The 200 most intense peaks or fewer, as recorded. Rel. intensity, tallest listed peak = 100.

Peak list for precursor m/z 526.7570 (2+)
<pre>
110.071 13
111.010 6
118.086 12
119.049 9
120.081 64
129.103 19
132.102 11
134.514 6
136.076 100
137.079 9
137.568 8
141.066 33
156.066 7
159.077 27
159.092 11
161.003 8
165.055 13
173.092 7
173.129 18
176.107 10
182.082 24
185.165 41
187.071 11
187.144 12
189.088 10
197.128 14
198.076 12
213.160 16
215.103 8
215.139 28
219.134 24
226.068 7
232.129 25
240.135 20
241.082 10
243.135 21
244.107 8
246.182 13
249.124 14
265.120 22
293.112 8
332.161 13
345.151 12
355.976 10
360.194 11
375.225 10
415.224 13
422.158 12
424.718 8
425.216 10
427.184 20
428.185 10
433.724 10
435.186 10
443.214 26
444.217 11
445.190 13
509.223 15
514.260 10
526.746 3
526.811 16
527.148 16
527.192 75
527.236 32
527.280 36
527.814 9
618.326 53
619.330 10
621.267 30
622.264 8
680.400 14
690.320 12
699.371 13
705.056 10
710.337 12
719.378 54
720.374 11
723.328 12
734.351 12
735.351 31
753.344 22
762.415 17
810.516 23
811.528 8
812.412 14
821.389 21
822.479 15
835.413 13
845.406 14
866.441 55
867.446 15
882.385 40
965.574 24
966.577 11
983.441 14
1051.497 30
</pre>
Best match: GEFTGWEKV [very high, 99%]
Molecular formula: C49H69N11O15
Calculated monoisotopic mass: 1051.4975 Da
From protein: Receptor-interacting serine/threonine-protein kinase 4 (RIPK4, P57078)
Species: Homo sapiens
Precursor neutral mass: 1051.499 Da
Residues the ladder does not order: G1-E2, G5-W6
Peak labels: 118.086 y1, 120.081 Imm-F, 159.077 a2, 159.092 Imm-W, 187.071 b2, 246.182 y2, 360.194 y6^2, 375.225 y3, 424.718 y7-H2O^2, 425.216 y7-NH3^2, 433.724 y7^2, 435.186 b4, 618.326 y5, 619.330 y5 isotope, 719.378 y6, 866.441 y7, 867.446 y7 isotope

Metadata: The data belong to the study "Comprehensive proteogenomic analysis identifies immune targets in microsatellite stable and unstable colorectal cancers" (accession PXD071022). The specimen is from Homo sapiens. No protease was used to prepare these peptides. Instrument for these spectra: Orbitrap Ascend.